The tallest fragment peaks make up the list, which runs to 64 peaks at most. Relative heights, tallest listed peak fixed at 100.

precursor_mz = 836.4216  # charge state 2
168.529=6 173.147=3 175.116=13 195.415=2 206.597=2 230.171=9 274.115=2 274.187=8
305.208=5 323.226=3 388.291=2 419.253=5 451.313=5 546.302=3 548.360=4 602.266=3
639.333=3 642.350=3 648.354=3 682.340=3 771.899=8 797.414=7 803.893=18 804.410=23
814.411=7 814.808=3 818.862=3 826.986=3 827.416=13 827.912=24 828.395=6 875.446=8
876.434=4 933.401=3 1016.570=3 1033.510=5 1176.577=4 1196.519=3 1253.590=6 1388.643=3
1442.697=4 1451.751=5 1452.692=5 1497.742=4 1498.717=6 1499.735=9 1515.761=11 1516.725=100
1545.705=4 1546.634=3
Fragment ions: 175.116 = y1 +R, 274.187 = y2 +V, 546.302 = y5 +SNA, 875.446 = y8 +PMT, 1033.510 = y10 +GT, 1253.590 = y12 +GY, 419.253 = b1 +[TMTpro]-N, 639.333 = b3 +GY, 797.414 = b5 +GT, 1497.742 = b12, 827.416 = precursor-H2O 2+, 827.912 = precursor-NH3 2+
Peptide: [TMTpro]-NGYGTPMTSNAVR (99%)
Modifications: a TMTpro tag on the N-terminus; Molecular formula: C64[13C]7H115N19[15N]2O23S; Precursor mass error: -5.0 ppm; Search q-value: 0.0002; Protein's organism: Homo sapiens; Order not shown by the fragments: G2-Y3, G4-T5, P6-T8, S9-A11

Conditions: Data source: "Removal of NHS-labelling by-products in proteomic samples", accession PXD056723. Organisms in this study: Homo sapiens and Bos taurus. Sample details: strain: Expi293; material: cell line tryptic peptides; treatment: Tris quench. Digestion of the proteins employed trypsin. Fragmentation was carried out by HCD, with Orbitrap Ascend as the instrument.